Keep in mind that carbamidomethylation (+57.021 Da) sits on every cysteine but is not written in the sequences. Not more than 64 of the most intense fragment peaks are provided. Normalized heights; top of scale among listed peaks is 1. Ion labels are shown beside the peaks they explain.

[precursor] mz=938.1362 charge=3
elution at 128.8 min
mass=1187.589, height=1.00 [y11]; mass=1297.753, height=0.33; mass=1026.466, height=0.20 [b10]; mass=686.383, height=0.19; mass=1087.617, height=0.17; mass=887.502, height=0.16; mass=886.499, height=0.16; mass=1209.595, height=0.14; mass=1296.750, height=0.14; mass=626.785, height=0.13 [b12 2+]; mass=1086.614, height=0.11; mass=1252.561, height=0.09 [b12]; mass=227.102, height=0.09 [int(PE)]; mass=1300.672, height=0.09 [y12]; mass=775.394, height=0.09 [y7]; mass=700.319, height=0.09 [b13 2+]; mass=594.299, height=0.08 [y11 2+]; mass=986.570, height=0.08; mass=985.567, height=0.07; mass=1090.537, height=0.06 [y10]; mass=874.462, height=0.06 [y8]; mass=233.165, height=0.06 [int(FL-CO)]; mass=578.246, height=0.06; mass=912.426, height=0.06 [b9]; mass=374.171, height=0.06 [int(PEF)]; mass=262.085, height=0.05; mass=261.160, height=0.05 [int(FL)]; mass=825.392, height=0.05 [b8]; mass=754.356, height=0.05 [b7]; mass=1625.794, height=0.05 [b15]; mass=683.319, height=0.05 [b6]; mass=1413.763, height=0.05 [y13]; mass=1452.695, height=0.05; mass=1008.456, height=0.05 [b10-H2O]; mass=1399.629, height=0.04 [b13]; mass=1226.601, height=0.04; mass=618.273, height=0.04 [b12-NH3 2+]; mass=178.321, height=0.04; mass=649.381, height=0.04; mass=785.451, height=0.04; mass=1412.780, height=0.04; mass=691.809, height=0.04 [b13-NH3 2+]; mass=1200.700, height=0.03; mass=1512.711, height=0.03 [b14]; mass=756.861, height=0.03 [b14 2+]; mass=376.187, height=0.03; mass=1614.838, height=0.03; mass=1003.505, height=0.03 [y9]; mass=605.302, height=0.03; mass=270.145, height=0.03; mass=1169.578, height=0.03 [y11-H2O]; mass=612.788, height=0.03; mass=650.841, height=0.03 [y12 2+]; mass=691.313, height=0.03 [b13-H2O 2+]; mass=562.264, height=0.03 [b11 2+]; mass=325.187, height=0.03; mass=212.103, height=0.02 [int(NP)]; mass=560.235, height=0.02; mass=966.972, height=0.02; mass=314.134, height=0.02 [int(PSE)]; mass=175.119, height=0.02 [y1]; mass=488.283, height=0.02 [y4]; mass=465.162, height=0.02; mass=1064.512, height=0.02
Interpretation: DIAM(+15.99)HVAASNPEFLLPSEVSAEAIER
ID confidence: firm, 99%
Mods: oxidation on M4
Formula: C122H194N32O42S
Precursor mass error: +4.2 ppm
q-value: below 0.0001
Order taken from the database: D1-V6, S20-E22, A23-E25

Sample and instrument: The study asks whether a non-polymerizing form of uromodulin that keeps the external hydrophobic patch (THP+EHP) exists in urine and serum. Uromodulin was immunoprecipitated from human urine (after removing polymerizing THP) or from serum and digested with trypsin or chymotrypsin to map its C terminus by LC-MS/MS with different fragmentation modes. Conditions of this sample: organism: Homo sapiens; method: Orbitrap Fusion Lumos, trypsin digest, EThcD. Proteins were cut into peptides with trypsin. The fragmentation method was HCD.